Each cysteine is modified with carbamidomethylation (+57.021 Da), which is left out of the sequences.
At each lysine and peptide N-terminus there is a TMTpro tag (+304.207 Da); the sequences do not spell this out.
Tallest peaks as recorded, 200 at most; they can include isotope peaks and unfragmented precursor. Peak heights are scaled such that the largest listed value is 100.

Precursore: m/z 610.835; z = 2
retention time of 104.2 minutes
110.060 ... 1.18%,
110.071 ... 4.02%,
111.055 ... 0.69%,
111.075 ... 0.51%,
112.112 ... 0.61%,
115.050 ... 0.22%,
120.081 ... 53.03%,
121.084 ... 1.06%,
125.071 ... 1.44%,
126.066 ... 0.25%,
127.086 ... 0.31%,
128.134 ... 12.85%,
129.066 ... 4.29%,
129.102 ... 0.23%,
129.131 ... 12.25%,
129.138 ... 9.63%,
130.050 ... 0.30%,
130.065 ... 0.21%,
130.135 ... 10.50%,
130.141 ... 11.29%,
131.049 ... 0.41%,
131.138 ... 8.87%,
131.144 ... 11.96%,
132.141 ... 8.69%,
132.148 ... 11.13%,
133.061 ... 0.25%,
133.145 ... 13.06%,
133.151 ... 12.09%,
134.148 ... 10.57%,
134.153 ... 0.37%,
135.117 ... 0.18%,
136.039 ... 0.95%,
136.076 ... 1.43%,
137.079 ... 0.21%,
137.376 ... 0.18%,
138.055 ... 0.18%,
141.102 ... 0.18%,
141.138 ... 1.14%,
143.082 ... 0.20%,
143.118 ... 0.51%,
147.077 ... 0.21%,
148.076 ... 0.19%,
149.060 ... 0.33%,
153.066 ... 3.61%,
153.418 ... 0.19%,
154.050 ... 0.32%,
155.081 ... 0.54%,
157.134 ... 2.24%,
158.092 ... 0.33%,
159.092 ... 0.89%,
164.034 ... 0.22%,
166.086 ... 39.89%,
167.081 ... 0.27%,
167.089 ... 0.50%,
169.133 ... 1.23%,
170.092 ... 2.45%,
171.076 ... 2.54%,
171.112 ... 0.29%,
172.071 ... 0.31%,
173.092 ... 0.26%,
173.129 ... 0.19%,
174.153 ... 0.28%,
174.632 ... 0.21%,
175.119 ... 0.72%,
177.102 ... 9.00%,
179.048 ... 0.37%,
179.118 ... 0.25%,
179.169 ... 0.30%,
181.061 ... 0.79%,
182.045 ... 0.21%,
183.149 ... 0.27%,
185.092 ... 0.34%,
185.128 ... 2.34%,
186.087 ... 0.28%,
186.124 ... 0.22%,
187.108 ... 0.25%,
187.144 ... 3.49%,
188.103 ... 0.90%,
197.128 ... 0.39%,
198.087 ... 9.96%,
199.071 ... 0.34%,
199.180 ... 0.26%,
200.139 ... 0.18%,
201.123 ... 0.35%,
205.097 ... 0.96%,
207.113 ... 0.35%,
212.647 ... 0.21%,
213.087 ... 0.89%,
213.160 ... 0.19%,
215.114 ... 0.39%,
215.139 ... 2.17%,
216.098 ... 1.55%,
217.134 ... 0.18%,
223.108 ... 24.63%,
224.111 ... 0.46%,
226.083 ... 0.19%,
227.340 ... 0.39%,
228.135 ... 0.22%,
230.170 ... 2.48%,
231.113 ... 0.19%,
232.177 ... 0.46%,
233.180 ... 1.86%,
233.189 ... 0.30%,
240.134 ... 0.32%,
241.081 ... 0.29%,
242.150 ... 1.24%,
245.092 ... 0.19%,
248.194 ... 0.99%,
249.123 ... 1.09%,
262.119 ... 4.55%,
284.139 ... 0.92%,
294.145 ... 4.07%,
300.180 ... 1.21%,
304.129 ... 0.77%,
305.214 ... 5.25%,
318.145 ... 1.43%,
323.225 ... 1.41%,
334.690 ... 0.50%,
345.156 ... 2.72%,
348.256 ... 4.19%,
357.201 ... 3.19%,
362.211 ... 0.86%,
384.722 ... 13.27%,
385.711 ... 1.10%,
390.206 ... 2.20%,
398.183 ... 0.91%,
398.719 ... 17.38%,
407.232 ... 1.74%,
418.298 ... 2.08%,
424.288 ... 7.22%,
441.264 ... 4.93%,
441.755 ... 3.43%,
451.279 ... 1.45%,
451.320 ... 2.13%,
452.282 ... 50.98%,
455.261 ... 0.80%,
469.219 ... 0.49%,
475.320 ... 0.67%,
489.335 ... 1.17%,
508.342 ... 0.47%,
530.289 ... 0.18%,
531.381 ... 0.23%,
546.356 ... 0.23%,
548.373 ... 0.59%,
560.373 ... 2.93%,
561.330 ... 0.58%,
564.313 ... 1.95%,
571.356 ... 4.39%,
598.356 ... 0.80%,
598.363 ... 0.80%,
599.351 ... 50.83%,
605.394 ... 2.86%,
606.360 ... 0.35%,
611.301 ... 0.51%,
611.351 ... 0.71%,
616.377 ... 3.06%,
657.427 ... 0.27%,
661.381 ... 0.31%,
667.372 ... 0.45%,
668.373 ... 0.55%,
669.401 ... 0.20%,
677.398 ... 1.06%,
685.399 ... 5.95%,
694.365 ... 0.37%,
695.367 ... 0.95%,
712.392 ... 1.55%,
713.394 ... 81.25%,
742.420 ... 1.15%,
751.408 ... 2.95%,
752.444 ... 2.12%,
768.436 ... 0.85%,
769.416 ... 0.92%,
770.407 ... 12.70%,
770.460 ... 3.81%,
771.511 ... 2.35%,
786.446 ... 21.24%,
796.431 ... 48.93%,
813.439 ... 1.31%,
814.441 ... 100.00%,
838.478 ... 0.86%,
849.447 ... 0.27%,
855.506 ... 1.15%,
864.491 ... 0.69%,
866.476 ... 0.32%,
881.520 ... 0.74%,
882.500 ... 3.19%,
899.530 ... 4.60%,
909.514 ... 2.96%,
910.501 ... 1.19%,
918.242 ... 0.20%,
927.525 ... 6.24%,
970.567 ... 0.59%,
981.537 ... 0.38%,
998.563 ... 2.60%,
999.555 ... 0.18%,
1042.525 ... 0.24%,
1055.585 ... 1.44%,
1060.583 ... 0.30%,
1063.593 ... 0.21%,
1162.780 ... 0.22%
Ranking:
* FFNTLAGF - firm, 99%
Bonds covered: 7 of 7
Protein match: Protein-tyrosine kinase 2-beta (Ptk2b, P70600)
Neutral mass: 1219.655 Da
Cleavage: one end was not made by the enzyme
Explained peaks: b4 = 814.441; b3 = 713.394; imm(F) = 120.081; b1 = 452.282; b2 = 599.351; b4-H2O = 796.431; y1 = 166.086; y2 = 223.108; a4 = 786.446; tag reporter = 133.145; tag reporter = 128.134; tag reporter = 129.131; tag reporter = 133.151; tag reporter = 131.144; tag reporter = 130.141; tag reporter = 132.148; tag reporter = 134.148; tag reporter = 130.135; internal NT-H2O = 198.087; tag reporter = 129.138; tag reporter = 131.138; tag reporter = 132.141; a1 = 424.288; b5 = 927.525; a3 = 685.399; tag ion = 305.214; a5 = 899.530; internal FN = 262.119; a2 = 571.356; internal AG = 129.066; y3 = 294.145; internal TL-CO = 187.144; b5-H2O = 909.514; b6 = 998.563; internal LA = 185.128; internal LA-CO = 157.134; internal TL = 215.139; y4 = 407.232; internal NT = 216.098; b7 = 1055.585; internal LAG = 242.150; b5-NH3 = 910.501; imm(F) 13C = 121.084; y2-H2O = 205.097; internal NT-CO = 188.103; a6 = 970.567; y1 13C = 167.089; y2 13C = 224.111; internal TL-H2O = 197.128; b6-NH3 = 981.537; tag reporter = 134.153; y1-H2O = 148.076

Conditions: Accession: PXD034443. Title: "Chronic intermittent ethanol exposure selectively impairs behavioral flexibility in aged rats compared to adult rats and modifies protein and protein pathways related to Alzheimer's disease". The sample was obtained from Rattus norvegicus. The protease used was trypsin. The instrument in this experiment was Q Exactive HF.